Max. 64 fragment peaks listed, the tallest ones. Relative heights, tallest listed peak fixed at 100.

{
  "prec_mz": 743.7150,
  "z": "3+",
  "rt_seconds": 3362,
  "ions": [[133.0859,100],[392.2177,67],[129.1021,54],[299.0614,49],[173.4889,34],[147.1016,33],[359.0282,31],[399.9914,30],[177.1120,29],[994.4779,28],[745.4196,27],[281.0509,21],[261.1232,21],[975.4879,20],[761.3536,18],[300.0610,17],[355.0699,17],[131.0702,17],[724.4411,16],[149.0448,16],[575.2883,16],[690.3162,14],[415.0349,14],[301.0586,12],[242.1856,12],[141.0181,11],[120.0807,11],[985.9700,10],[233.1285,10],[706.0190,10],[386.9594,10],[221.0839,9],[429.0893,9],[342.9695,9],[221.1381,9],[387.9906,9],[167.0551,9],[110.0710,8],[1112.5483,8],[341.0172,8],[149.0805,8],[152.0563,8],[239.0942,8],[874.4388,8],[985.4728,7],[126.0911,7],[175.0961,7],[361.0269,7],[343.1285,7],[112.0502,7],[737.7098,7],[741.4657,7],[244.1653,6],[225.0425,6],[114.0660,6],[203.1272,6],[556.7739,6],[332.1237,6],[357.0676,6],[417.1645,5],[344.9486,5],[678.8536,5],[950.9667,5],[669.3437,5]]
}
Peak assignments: 575.2883 is y6, 690.3162 is y7, 761.3536 is y8, 874.4388 is y9, 975.4879 is y10, 1112.5483 is y11, 556.7739 is y11++, 950.9667 is y18++, 994.4779 is y19++, 706.0190 is y20+++, 242.1856 is b2, 985.4728 is y19-H2O++, 985.9700 is y19-NH3++, 669.3437 is b12-H2O++, 737.7098 is prec-H2O+++, 110.0710 is immonium H, 120.0807 is immonium F
Sequences that fit:
1) LKSDFDALNIHTLAN(deam)GGTQGR [0.90]
Calculated mass: 2228.1186 Da | Order not fixed by the main ion series: D4-I10, G16-R21

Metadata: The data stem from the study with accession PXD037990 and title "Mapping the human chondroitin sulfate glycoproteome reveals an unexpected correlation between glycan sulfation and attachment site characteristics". Glycoproteomic method development for site-specific sequencing of chondroitin sulfate chains on proteoglycan core proteins from human urine of healthy individuals. Enriched glycopeptides from one urine sample were partially (30 s) or exhaustively (3 h) depolymerized with chondroitinase ABC, and a second sample was treated with heparinase only to analyse intact chondroitin sulfate glycopeptides. Recorded for this sample: organism: Homo sapiens; material: urine; clinical group: healthy; extract: strong anion exchange enriched chondroitin sulfate glycopeptides. Peptides were produced with trypsin as the protease. Instrument = Orbitrap Fusion; fragmentation = HCD.